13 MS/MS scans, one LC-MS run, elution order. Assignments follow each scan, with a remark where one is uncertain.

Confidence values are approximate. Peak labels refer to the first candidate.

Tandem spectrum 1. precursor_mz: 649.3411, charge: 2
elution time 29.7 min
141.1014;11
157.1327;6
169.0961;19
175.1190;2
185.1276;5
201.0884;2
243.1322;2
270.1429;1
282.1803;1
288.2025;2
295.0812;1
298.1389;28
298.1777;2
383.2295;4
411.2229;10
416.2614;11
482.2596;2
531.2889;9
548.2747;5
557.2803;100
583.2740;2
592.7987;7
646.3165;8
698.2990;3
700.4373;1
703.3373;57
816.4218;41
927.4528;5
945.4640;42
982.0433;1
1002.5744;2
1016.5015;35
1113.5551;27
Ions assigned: int. AP-CO (141.10), a2 (157.13), int. AP (169.10), y1 (175.12), b2 (185.13), int. AQ[Deamidated] (201.09), int. Q[Deamidated]L (243.13), b3 (282.18), y2 (288.20), int. PAQ[Deamidated] (298.14), int. PAQ[Deamidated]L (411.22), y4 (416.26), b5 (482.26), y5 (531.29), y11-H2O(2+) (548.27), y11(2+) (557.28), int. PAQ[Deamidated]LGD (583.27), y12(2+) (592.80), y6 (646.32), y7 (703.34), y8 (816.42), y9-H2O (927.45), y9 (945.46), y10 (1016.50), y11 (1113.56)
Proposed peptide: LAPAQ[Deamidated]LGDDAGLR
Reliability: confident

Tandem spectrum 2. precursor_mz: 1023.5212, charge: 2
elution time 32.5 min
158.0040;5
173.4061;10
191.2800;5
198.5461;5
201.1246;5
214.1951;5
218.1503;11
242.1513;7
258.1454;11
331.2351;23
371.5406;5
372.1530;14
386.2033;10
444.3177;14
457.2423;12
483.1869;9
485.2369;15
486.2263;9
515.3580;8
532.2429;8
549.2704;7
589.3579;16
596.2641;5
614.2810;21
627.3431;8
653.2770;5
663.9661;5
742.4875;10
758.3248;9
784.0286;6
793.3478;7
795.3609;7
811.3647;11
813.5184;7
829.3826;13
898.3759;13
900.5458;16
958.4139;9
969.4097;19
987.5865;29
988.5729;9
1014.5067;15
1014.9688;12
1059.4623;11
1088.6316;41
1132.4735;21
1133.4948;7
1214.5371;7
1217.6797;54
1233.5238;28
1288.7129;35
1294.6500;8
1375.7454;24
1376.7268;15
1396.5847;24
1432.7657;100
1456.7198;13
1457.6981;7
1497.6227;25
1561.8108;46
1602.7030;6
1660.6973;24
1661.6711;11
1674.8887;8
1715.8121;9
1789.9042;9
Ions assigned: y2-NH3 (201.12), y2 (218.15), y3 (331.24), b4 (372.15), int. SANL (386.20), y4 (444.32), a5 (457.24), b5 (485.24), y5 (515.36), b6-H2O (596.26), b6 (614.28), y7 (742.49), b8 (758.32), b9-H2O (811.36), y8 (813.52), y9 (900.55), b10 (958.41), y10 (987.59), precursor-H2O(2+) (1014.51), b11 (1059.46), y11 (1088.63), y12 (1217.68), b13 (1233.52), y13 (1288.71), y14 (1375.75), y15 (1432.77), y16 (1561.81), y17 (1674.89), b18 (1715.81), y18 (1789.90)
Proposed peptide: GAQDLQ[Deamidated]GSAQ[Deamidated]TSSANLAIIAK
Reliability: confident

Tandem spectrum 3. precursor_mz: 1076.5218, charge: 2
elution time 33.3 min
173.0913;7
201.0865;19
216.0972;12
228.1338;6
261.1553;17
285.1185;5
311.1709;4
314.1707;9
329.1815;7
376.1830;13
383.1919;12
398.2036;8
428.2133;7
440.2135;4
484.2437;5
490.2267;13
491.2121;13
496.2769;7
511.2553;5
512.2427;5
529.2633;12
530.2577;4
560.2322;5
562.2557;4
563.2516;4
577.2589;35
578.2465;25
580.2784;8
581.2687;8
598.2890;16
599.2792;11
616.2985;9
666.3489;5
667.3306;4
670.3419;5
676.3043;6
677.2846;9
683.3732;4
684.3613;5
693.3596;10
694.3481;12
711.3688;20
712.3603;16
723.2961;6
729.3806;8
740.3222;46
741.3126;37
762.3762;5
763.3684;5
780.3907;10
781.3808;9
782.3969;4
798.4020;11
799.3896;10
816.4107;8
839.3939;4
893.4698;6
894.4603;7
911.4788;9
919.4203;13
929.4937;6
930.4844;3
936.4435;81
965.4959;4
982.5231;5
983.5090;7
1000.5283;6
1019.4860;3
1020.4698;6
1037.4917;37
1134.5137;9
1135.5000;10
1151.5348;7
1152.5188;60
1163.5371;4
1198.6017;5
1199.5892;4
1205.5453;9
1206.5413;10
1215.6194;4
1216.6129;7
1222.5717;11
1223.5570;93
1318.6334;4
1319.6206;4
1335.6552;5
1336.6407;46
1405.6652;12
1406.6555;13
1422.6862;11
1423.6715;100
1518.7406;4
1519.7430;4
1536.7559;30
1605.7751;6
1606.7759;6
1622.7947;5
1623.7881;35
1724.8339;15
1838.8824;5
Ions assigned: a2 (173.09), b2 (201.09), int. NT (216.10), int. LN (228.13), y2 (261.16), int. LNT-H2O (311.17), b3 (314.17), int. LNT (329.18), y3 (376.18), b4 (428.21), y4 (490.23), b5-H2O (511.26), b5 (529.26), y5-NH3 (560.23), y5 (577.26), b6-H2O (598.29), b6 (616.30), b7-H2O (711.37), y6-NH3 (723.30), b7 (729.38), y6 (740.32), b8-H2O (798.40), b8-NH3 (799.39), b8 (816.41), y7 (839.39), b9-H2O (911.48), y8-NH3 (919.42), b9 (929.49), y8 (936.44), b10-H2O (982.52), b10-NH3 (983.51), b10 (1000.53), y9-H2O (1019.49), y9-NH3 (1020.47), y9 (1037.49), y10-H2O (1134.51), y10-NH3 (1135.50), y10 (1152.52), b12-H2O (1198.60), b12-NH3 (1199.59), y11-H2O (1205.55), y11-H2O isotope (1206.54), b12 (1216.61), y11 (1223.56), y12-H2O (1318.63), y12-NH3 (1319.62), y12 (1336.64), y13-H2O (1405.67), y13-NH3 (1406.66), y13 (1423.67), y14-H2O (1518.74), y14-NH3 (1519.74), y14 (1536.76), y15-H2O (1605.78), y15-NH3 (1606.78), y15 (1623.79), y16 (1724.83), y17 (1838.88)
Proposed peptide: AELNTSLSLAN[Deamidated]TPVYSNN[Deamidated]NK
Reliability: probable

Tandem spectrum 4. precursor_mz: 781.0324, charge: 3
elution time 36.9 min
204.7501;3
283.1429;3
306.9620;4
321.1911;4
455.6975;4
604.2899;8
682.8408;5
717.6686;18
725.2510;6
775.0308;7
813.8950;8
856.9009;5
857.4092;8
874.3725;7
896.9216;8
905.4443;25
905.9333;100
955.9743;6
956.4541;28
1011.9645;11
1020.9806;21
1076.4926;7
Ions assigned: b3-H2O (283.14), y11(2+) (682.84), precursor-H2O(3+) (775.03), y13(2+) (813.90), y14(2+) (857.41), y15-H2O(2+) (896.92), y15(2+) (905.93), y16(2+) (956.45), y17-H2O(2+) (1011.96), y17(2+) (1020.98), y18-NH3(2+) (1076.49)
Proposed peptide: ATQETPSFDFDDLKQ[Deamidated]EVVN[Deamidated]R
Reliability: likely

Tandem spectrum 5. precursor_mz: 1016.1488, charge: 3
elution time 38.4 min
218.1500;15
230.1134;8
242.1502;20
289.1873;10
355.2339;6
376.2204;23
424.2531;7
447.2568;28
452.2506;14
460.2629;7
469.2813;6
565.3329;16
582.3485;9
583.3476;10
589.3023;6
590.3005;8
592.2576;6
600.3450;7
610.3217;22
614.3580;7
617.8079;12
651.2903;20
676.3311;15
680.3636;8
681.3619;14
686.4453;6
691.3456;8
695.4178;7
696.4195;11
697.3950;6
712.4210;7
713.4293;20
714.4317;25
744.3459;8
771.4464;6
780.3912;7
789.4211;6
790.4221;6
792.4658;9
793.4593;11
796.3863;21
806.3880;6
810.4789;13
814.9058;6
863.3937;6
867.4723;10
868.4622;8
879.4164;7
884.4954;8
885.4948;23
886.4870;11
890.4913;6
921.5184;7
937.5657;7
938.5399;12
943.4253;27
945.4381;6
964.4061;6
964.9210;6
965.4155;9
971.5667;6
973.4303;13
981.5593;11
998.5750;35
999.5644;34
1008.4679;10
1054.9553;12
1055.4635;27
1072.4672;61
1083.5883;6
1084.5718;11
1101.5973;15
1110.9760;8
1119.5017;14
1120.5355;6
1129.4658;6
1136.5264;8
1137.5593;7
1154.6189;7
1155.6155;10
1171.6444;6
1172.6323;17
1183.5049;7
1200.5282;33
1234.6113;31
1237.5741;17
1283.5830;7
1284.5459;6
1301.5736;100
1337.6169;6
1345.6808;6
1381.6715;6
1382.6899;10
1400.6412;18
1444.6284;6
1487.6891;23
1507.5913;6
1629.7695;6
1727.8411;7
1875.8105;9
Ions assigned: y2 (218.15), int. TQ (230.11), b3 (242.15), y3 (289.19), b4 (355.23), y4 (376.22), y5 (447.26), b5-H2O (452.25), int. LNLQ (469.28), b6-H2O (565.33), b6 (583.35), y11-NH3(2+) (592.26), y6 (610.32), y12(2+) (651.29), b7-NH3 (680.36), y7 (681.36), b7 (697.40), y14(2+) (744.35), b8-H2O (792.47), b8-NH3 (793.46), y8 (796.39), b8 (810.48), b9-NH3 (921.52), b9 (938.54), y9 (943.43), y19-NH3(2+) (964.92), y19-NH3(2+) isotope (965.42), y19(2+) (973.43), y10-CH4SO (1008.47), y20(2+) (1054.96), y20(2+) isotope (1055.46), y10 (1072.47), b10-H2O (1083.59), b10-NH3 (1084.57), b10 (1101.60), y11-CH4SO (1136.53), b11-H2O (1154.62), b11-NH3 (1155.62), b11 (1172.63), y11-NH3 (1183.50), y11 (1200.53), y12-CH4SO (1237.57), y12-NH3 (1284.55), y12 (1301.57), y25-H2O(2+) (1337.62), y13 (1400.64), y14 (1487.69), b16-NH3 (1629.77), b17-H2O (1727.84)
Proposed peptide: GLALN[Deamidated]LNLQYAN[Deamidated]GNTSVTQEM[Oxidation]DAYASAAK
Reliability: possible
Other possibilities: GLALNLN[Deamidated]LQYAN[Deamidated]GNTSVTQEM[Oxidation]DAYASAAK (unlikely); GLALN[Deamidated]LNLQYANGN[Deamidated]TSVTQEM[Oxidation]DAYASAAK (unlikely)
The site of the modification is ambiguous.

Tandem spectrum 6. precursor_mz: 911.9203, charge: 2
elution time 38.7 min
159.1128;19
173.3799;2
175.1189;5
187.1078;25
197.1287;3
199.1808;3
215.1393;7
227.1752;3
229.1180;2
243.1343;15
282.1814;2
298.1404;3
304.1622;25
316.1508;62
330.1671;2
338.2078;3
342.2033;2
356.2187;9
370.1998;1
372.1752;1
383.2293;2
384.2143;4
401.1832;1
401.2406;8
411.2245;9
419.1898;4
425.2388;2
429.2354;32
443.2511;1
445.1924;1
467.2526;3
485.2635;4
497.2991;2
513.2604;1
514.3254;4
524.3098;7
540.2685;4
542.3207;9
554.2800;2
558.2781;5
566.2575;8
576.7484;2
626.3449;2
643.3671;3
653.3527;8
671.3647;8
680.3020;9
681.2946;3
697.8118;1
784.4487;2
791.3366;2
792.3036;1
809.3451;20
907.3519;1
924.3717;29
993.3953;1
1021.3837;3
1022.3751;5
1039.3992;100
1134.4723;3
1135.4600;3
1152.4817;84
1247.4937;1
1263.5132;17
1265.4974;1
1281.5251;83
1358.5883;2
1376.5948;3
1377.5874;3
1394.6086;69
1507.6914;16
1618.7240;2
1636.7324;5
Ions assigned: a2 (159.11), y1 (175.12), b2 (187.11), int. IL-CO (199.18), int. EI-CO (215.14), int. IL (227.18), int. VE (229.12), int. EI (243.13), b3-H2O (298.14), y2 (304.16), b3 (316.15), int. EIL-H2O (338.21), int. VEI (342.20), int. EIL (356.22), y3-H2O (401.18), a4 (401.24), b4-H2O (411.22), y3 (419.19), b4 (429.24), int. EILE (485.26), a5 (514.33), b5-H2O (524.31), b5 (542.32), y4 (566.26), y9(2+) (576.75), a6 (643.37), b6-H2O (653.35), b6 (671.36), y5 (680.30), y11(2+) (697.81), b7 (784.45), y6-H2O (791.34), y6 (809.35), y7-NH3 (907.35), y7 (924.37), y8-H2O (1021.38), y8-NH3 (1022.38), y8 (1039.40), y9-H2O (1134.47), y9-NH3 (1135.46), y9 (1152.48), y10-H2O (1263.51), y10 (1281.53), y11-H2O (1376.59), y11-NH3 (1377.59), y11 (1394.61), y12 (1507.69), y13-H2O (1618.72), y13 (1636.73)
Proposed peptide: SVEILELN[Deamidated]DQ[Deamidated]NFDER
Reliability: probable
Other possibilities: SVEILELN[Deamidated]DQN[Deamidated]FDER (unlikely)
The site of the modification is ambiguous.

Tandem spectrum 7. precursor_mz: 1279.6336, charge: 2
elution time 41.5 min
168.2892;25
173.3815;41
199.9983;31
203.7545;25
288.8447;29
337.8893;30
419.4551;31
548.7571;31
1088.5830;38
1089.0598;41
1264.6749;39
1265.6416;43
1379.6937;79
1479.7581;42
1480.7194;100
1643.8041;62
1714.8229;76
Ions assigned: y12 (1264.67), y13 (1379.69), y14 (1480.72), y15 (1643.80), y16 (1714.82)
Proposed peptide: NLLTSESVAYTN[Deamidated]GQ[Deamidated]NYVNATGLVK
Reliability: unlikely
Other possibilities: NLLTSESVAYTN[Deamidated]GQNYVN[Deamidated]ATGLVK (unlikely); NLLTSESVAYTN[Deamidated]GQN[Deamidated]YVNATGLVK (unlikely); NLLTSESVAYTNGQ[Deamidated]NYVN[Deamidated]ATGLVK (unlikely)
The site of the modification is ambiguous.

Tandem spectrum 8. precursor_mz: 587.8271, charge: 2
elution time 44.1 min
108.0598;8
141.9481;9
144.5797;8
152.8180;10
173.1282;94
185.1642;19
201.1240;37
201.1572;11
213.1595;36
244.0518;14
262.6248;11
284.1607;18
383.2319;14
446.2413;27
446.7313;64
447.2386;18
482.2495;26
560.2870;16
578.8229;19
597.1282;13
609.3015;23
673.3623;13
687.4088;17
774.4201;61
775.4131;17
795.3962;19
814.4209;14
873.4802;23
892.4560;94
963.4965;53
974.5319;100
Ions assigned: a2 (173.13), b2 (201.12), b3-H2O (284.16), b4-H2O (383.23), y3 (446.24), y4 (560.29), precursor-H2O(2+) (578.82), y5 (673.36), y6 (774.42), y7 (873.48), y8 (974.53)
Proposed peptide: TVTVTLNPW[Oxidation]K
Reliability: likely
Other possibilities: TVTVTLNP[Oxidation]WK (unlikely)
The site of the modification is ambiguous.

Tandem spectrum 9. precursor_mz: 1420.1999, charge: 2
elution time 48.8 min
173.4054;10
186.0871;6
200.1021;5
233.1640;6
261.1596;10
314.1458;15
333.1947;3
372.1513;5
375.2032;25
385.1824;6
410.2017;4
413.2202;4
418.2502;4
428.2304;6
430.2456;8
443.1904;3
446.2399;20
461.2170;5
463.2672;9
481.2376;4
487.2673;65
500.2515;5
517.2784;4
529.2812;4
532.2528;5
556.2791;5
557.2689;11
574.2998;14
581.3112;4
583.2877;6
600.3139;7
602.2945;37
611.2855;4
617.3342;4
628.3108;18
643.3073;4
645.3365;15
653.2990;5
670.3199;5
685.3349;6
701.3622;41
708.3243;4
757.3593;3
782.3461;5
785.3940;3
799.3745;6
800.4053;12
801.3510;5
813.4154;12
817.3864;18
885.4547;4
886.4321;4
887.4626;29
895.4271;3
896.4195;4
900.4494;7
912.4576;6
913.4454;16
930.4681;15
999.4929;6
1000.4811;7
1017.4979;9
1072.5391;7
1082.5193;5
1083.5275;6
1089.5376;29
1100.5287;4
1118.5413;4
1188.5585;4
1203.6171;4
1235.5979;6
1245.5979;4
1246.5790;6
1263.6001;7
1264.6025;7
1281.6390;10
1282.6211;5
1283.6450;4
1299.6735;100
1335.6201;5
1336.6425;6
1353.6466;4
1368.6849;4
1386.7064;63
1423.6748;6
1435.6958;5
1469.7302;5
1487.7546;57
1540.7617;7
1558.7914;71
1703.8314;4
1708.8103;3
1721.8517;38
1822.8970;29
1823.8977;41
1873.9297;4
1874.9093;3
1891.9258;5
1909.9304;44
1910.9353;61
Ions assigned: int. NA (186.09), int. AQ (200.10), a2 (233.16), b2 (261.16), int. NAQ (314.15), y2 (333.19), int. QAGD (372.15), b3 (375.20), int. NAQA (385.18), y3-NH3 (413.22), b4-H2O (428.23), y3 (430.25), b4 (446.24), y4 (487.27), int. SPIW[Oxidation] (500.25), b5-NH3 (557.27), b5 (574.30), y5 (602.29), b6-NH3 (628.31), b6 (645.34), b7-NH3 (685.33), y6 (701.36), b8-H2O (799.37), b8 (817.39), y8 (887.46), b9-H2O (912.46), b9-NH3 (913.45), b9 (930.47), b10-H2O (999.49), b10-NH3 (1000.48), b10 (1017.50), y9 (1089.54), b11-H2O (1100.53), b11 (1118.54), b12-H2O (1263.60), b12-H2O isotope (1264.60), y11 (1299.67), b13-NH3 (1335.62), y12-H2O (1368.68), y12 (1386.71), b14-H2O (1435.70), y13 (1487.75), y14 (1558.79), y15-H2O (1703.83), y15 (1721.85), y16 (1822.90), y16 isotope (1823.90), y17-H2O (1891.93), y17 (1909.93), y17 isotope (1910.94)
Proposed peptide: FLNAQAGDLSTYATSPIW[Oxidation]SVVDGPWK
Reliability: likely

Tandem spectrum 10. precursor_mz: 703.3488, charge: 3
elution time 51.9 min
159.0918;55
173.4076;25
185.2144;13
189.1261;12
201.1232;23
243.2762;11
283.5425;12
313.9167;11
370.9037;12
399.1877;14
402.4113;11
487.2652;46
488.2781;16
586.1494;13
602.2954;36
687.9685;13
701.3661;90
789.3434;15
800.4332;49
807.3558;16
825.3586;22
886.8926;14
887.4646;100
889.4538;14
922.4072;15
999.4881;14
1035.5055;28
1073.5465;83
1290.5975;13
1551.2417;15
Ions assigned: W immonium (159.09), a2 (201.12), b4-H2O (399.19), y4 (487.27), y5 (602.30), y6 (701.37), y7 (800.43), b8-H2O (807.36), b8 (825.36), y8 (887.46), b9 (922.41), b10 (1035.51), y9 (1073.55), b12-H2O (1290.60)
Proposed peptide: N[Deamidated]LSTYASSPIWSVVDGPWK
Reliability: probable

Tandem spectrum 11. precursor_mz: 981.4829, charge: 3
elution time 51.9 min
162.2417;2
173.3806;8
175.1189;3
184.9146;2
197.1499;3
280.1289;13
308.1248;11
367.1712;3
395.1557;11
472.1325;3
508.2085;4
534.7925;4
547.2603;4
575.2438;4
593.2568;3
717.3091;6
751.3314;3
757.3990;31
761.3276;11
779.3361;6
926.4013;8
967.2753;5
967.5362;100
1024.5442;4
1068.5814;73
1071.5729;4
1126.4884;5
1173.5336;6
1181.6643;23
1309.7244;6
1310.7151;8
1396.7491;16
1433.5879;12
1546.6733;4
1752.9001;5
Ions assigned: y1 (175.12), a2 (280.13), b2 (308.12), b3 (395.16), y9(2+) (534.79), y4 (547.26), b5-H2O (575.24), b5 (593.26), y6 (757.40), b6-H2O (761.33), b6 (779.34), b7 (926.40), y8 (967.54), y9 (1068.58), y10 (1181.66), y11 (1309.72), y12 (1396.75), b11 (1433.59), b12 (1546.67), y15 (1752.90)
Proposed peptide: [Carbamidomethyl]-SYSPTWFTYNELSQITPLPIAWDR
Reliability: likely

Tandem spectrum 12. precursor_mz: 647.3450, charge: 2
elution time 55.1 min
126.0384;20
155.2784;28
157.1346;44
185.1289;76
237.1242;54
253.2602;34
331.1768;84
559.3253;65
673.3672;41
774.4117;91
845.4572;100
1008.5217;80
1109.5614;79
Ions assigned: a2 (157.13), b2 (185.13), y2-H2O (331.18), y4 (559.33), y5 (673.37), y6 (774.41), y7 (845.46), y8 (1008.52), y9 (1109.56)
Proposed peptide: LATYATNPLW[Oxidation]K
Reliability: likely
Other possibilities: LATYATNP[Oxidation]LWK (unlikely)
The site of the modification is ambiguous.

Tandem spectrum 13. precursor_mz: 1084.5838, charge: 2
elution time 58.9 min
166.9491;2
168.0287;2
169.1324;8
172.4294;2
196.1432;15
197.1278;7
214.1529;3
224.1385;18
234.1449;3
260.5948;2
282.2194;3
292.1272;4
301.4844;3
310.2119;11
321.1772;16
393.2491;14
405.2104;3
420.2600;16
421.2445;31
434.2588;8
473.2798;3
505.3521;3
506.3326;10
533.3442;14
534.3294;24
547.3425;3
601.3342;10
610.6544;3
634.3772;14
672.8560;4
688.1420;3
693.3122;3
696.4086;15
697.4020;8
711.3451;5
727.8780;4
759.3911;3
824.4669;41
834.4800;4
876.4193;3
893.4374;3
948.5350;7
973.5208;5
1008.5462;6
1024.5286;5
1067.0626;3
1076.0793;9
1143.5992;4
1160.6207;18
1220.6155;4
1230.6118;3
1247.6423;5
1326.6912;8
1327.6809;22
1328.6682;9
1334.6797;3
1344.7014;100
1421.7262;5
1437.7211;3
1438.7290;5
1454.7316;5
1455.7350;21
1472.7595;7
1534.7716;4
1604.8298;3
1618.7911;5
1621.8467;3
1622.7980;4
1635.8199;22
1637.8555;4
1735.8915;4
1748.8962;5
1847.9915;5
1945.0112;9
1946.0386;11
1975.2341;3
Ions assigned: -
Proposed peptide: none found

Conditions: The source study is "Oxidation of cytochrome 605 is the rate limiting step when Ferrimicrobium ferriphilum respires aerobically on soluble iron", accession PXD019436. Taxonomy: Ferrimicrobium acidiphilum DSM 19497. Sample details: strain: DSM 19497; material: cells. The sample was digested using trypsin. Instrument and fragmentation method: Orbitrap Fusion, HCD.